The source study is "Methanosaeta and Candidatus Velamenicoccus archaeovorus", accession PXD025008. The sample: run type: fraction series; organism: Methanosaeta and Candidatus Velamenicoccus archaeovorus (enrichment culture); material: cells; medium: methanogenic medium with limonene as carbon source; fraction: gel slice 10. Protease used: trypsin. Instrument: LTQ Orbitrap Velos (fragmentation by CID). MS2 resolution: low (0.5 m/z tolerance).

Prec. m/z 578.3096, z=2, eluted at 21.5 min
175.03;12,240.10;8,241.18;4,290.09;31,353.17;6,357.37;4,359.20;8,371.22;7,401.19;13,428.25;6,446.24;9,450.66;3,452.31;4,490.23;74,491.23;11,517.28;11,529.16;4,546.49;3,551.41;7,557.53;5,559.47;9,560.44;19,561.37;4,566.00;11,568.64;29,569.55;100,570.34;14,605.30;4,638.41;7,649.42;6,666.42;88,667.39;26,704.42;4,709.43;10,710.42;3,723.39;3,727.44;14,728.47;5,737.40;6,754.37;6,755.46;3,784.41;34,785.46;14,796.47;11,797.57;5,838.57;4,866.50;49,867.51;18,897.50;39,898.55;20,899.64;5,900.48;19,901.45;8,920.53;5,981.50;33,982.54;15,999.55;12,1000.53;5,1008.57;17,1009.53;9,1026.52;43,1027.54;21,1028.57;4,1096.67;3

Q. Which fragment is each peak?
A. 175.03 is y1 +R | 290.09 is y2 +D | 490.23 is y4 +AE | 605.30 is y5 +D | 704.42 is y6 +V | 900.48 is y8 +PV | 450.66 is y8^2+ | 999.55 is y9 +V | 353.17 is b3 +RVP | 452.31 is b4 +V | 551.41 is b5 +V | 666.42 is b6 +D | 737.40 is b7 +A | 866.50 is b8 +E | 981.50 is b9 +D | 401.19 is y3-H2O | 649.42 is b6-NH3 | 638.41 is a6 | 709.43 is a7 | 838.57 is a8 | 569.55 is precursor-H2O^2+ | 491.23 is y4 iso1 | 667.39 is b6 iso1 | 867.51 is b8 iso1 | 901.45 is y8 iso1 | 1000.53 is y9 iso1

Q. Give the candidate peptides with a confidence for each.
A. RVPVVDAEDR
Chance of being right: 99%

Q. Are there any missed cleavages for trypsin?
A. Missed sites: 1, after R1.